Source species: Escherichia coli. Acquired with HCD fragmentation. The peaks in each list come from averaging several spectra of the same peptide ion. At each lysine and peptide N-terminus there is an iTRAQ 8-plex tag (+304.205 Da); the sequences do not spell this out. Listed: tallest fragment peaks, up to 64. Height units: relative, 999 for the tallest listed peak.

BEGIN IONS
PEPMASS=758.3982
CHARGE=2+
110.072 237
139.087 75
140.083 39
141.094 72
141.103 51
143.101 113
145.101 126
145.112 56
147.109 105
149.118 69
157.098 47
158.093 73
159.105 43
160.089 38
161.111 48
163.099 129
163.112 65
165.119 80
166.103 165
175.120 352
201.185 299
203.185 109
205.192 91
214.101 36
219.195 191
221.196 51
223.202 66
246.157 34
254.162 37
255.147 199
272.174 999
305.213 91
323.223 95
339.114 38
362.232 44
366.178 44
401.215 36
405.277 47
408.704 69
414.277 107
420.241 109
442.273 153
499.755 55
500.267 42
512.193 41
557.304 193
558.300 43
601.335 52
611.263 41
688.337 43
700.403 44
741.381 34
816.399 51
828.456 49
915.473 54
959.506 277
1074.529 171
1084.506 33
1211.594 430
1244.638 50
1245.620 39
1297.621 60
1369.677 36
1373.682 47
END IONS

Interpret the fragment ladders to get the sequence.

For precursor m/z 758.3982 and charge 2+: neutral mass 1514.782 Da.

The y series goes from the C-terminus, and its starting value is water plus a proton (19.018):
y1 175.120: +156.102 = R
y2 272.174: +97.054 = P
y3 401.215: +129.041 = E
y5 601.335: +200.120 = a gap that may be L/I + S, or T + V (this step gives no order)
y6 700.403: +99.068 = V
y7 828.456: +128.053 = Q
y8 959.506: +131.050 = M
y9 1074.529: +115.023 = D
MH+ - last y ion: 441.26 = H with the terminal +304.21

b series (read from the N-terminus; start 1.007, a proton):
b1 442.273: +441.266 = H with the terminal +304.21
b2 557.304: +115.031 = D
b3 688.337: +131.033 = M
b4 816.399: +128.062 = Q
b5 915.473: +99.074 = V
b? 1244.638: +329.165 = a gap, not read here
Between the last b ion and the whole peptide (MH+ - H2O): 253.14 = a gap that may be P + R (this step gives no order)

These steps get as far as HDMQV<200.120>EPR, leaving the gaps open.

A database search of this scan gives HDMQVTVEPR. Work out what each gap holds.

The gap of 200.120 is TV, calculated 200.116.
The peptide's calculated mass is 1514.782 Da.

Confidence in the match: 99%
What each peak is:
imm H	110.07
y1-NH3	158.09
y1	175.12
y2-H2O	254.16
y2-NH3	255.15
y2	272.17
cleaved tag	305.21
y3	401.22
a1	414.28
b1	442.27
b6-H2O++	499.76
b2	557.30
b7++	558.30
y5	601.34
b3	688.34
y6	700.40
b4	816.40
y7	828.46
b5	915.47
y8	959.51
y9	1074.53
b8	1244.64